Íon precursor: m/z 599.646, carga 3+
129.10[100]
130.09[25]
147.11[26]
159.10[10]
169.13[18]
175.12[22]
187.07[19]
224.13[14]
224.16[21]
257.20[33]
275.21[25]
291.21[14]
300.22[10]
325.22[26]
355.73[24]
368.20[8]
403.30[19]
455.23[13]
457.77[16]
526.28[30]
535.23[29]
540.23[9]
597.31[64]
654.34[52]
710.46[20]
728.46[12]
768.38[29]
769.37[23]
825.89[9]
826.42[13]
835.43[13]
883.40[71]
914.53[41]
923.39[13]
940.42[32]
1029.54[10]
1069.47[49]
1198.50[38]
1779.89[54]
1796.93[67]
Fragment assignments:
m/z 129.10: y1-H2O
m/z 130.09: y1-NH3
m/z 147.11: y1
m/z 187.07: GE internal
m/z 257.20: y2-H2O
m/z 275.21: y2
m/z 300.22: y5^2
m/z 325.22: PVK internal
m/z 355.73: y6-H2O^2
m/z 368.20: b3
m/z 403.30: y3
m/z 455.23: b4
m/z 457.77: y8^2
m/z 526.28: b5
m/z 535.23: b11^2
m/z 597.31: b6
m/z 654.34: b7
m/z 710.46: y6-H2O
m/z 728.46: y6
m/z 768.38: b8
m/z 883.40: b9
m/z 914.53: y8
m/z 923.39: b10-NH3
m/z 940.42: b10
m/z 1029.54: y9
m/z 1069.47: b11
m/z 1198.50: b12
m/z 1796.93: p
Call: RPNSAAGNDGEEPVKKK
Est. probability: 99%
Runners-up: nothing close
Bonds covered: 13 of 16 | Protein: Nucleolar protein 6 (NOP6, Q07623) | Residues: 42-58 | Protein's organism: Saccharomyces cerevisiae | Residues whose order the peaks leave open: R1-N3, P13-V14

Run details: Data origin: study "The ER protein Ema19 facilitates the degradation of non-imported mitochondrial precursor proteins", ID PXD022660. Species in the dataset: Chlamydomonas reinhardtii and Saccharomyces cerevisiae. The peptides come from proteins digested with trypsin. Instrument used: Q Exactive HF. Multiply charged fragments may be listed at their singly charged m/z, since the data were charge-deconvoluted.